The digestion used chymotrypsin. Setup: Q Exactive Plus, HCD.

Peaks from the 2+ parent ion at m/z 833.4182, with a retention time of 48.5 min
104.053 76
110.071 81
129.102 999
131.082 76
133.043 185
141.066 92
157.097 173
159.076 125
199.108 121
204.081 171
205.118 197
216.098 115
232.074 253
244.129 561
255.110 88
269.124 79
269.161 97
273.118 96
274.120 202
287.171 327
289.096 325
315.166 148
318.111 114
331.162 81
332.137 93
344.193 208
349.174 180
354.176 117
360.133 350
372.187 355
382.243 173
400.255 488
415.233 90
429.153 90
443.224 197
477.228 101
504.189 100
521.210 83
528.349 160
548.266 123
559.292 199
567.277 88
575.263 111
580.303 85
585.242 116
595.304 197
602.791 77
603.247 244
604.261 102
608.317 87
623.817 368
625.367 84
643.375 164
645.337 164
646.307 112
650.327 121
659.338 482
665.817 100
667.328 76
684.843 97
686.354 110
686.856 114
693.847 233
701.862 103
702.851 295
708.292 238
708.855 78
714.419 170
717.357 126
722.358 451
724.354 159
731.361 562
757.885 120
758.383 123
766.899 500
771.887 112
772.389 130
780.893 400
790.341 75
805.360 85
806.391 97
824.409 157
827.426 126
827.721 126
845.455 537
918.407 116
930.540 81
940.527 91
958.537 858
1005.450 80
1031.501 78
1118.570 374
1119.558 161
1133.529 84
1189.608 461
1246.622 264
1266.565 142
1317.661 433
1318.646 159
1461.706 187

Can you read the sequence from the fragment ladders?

The precursor appears at m/z 833.4182 with charge 2+; its neutral mass is 1664.822 Da.

Reading the y ions from the C-terminus, with water plus a proton (19.018) as the start:
y2 205.118: +186.100 = tentatively S + V, order unknown
y4 349.174: +144.056 = tentatively G + S, order unknown
y? 477.228: +128.054 = tentatively Q, or A + G, order unknown
y? 548.266: +71.038 = A
y? 708.292: +160.026 = C(+57.02)
y? 1266.565: +558.273 = residues left unassigned
From the last y ion to the whole peptide (MH+): 399.26 = residues left unassigned

We read the b series from the N-terminus, starting from a proton (1.007):
b2 159.076: +158.069 = tentatively A + S, or G + T, order unknown
b3 287.171: +128.095 = K
b4 400.255: +113.084 = L/I
b5 528.349: +128.094 = K
b6 643.375: +115.026 = D
b7 714.419: +71.044 = A
b8 845.455: +131.036 = M
b9 958.537: +113.082 = L/I
b10 1118.570: +160.033 = C(+57.02)
b11 1189.608: +71.038 = A
b12 1246.622: +57.014 = G
b13 1317.661: +71.039 = A
b15 1461.706: +144.045 = tentatively G + S, order unknown
Between the last b ion and the whole peptide (MH+ - H2O): 186.11 = tentatively S + V, order unknown

The steps fix [gap 158.069]KLKDAMLC(+57.02)AGA[gap 144.045][gap 186.100], where a mass stands for residues that they leave open. L is written for L/I.

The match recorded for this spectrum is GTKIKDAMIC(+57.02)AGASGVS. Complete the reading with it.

GT accounts for the 158.069 gap (calc. 158.069).
SG accounts for the 144.045 gap (calc. 144.053).
VS accounts for the 186.100 gap (calc. 186.100).
Peptide mass: 1664.823 Da (calculated).

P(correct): 99%
Interpreted peaks:
immonium M 104.053
int. GV-CO 129.102
a2+ 131.082
immonium C(cam) 133.043
b2-H2O+ 141.066
int. GV 157.097
b2+ 159.076
int. C(+57.02)A-CO 204.081
y2+ 205.118
int. GAS 216.098
int. C(+57.02)A 232.074
y3-H2O+ 244.129
b3-H2O+ 269.161
int. GASG 273.118
int. IC(+57.02) 274.120
b3+ 287.171
int. C(+57.02)AG 289.096
int. KDA 315.166
int. DAM 318.111
y4-H2O+ 331.162
y4+ 349.174
int. C(+57.02)AGA 360.133
b4-H2O+ 382.243
b4+ 400.255
y6+ 477.228
b5+ 528.349
y7+ 548.266
b11++ 595.304
b12++ 623.817
b6-H2O+ 625.367
b6+ 643.375
b13-H2O++ 650.327
b13++ 659.338
b14-H2O++ 693.847
b14++ 702.851
y8+ 708.292
b7+ 714.419
b15-H2O++ 722.358
b15++ 731.361
b16-H2O++ 771.887
b16-NH3++ 772.389
b16++ 780.893
parent-H2O++ 824.409
b8+ 845.455
a9+ 930.540
b9-H2O+ 940.527
b9+ 958.537
y11-H2O+ 1005.450
b10+ 1118.570
b11+ 1189.608
b12+ 1246.622
y13+ 1266.565
b13+ 1317.661
b15+ 1461.706